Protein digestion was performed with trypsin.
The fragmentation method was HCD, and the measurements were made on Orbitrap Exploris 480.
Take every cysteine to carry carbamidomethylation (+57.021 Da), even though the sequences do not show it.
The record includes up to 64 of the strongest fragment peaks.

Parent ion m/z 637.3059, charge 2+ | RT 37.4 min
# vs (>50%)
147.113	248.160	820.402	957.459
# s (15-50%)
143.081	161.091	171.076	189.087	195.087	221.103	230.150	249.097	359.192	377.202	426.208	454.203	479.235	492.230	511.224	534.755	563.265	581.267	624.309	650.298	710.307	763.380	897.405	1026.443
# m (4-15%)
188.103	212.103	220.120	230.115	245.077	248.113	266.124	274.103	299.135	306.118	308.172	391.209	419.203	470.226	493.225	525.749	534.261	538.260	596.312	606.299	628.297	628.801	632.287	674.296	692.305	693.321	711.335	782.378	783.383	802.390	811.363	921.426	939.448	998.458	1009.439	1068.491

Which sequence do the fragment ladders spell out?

Taking the precursor at m/z 637.3059 with its charge of 2+, we get a neutral mass of 1272.597 Da.

y series from the C-terminal end, starting value H2O + H+ (19.018):
y1 147.113: +128.095 = K
y2 248.160: +101.047 = T
y3 377.202: +129.042 = E
y4 492.230: +115.028 = D
y5 563.265: +71.035 = A
y6 650.298: +87.033 = S
y7 763.380: +113.082 = L/I
y8 820.402: +57.022 = G
y9 957.459: +137.057 = H
From the final y ion to the whole peptide (MH+): 316.15 = a gap consistent with C(+57.02) + R

Stepping through the b ions from the N-terminus, beginning from a proton (1.007):
b2 189.087: +188.080 = a gap consistent with G + M, or S + T
b4 454.203: +265.116 = a gap consistent with H + Q
b5 511.224: +57.021 = G
b6 624.309: +113.085 = L/I
b7 711.335: +87.026 = S
b8 782.378: +71.043 = A
b9 897.405: +115.027 = D
b10 1026.443: +129.038 = E
How far from the last b ion to MH+ minus water? 229.15 = a gap consistent with K + T

b 189.087 plus y 957.459 differs from the neutral mass plus two protons by 128.07 = Q

Together the steps give (188.080 Da)QHGLSADETK, with each open stretch written as its mass. L stands for leucine or isoleucine, which have the same mass.

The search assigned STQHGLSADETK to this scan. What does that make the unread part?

188.080 = ST (calculated 188.080)
Calculated mass 1272.595 Da; observed 1272.597 Da.

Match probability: 99%
What each peak is: 147.11 (y1); 161.09 (a2); 171.08 (b2-H2O); 189.09 (b2); 195.09 (int. HG); 212.10 (int. TQ-H2O); 230.12 (int. TQ); 230.15 (y2-H2O); 245.08 (int. DE); 248.16 (y2); 266.12 (int. QH); 274.10 (int. SAD); 299.14 (b3-H2O); 308.17 (int. HGL); 359.19 (y3-H2O); 377.20 (y3); 426.21 (a4); 454.20 (b4); 470.23 (y9-H2O++); 479.24 (y9++); 492.23 (y4); 511.22 (b5); 534.26 (y10-H2O++); 534.76 (y10-NH3++); 563.27 (y5); 596.31 (a6); 606.30 (b6-H2O); 624.31 (b6); 628.30 (precursor-H2O++); 628.80 (precursor-H2O++ M+1); 632.29 (y6-H2O); 650.30 (y6); 711.34 (b7); 763.38 (y7); 782.38 (b8); 802.39 (y8-H2O); 820.40 (y8); 897.41 (b9); 939.45 (y9-H2O); 957.46 (y9); 998.46 (a10); 1026.44 (b10); 1068.49 (y10-NH3)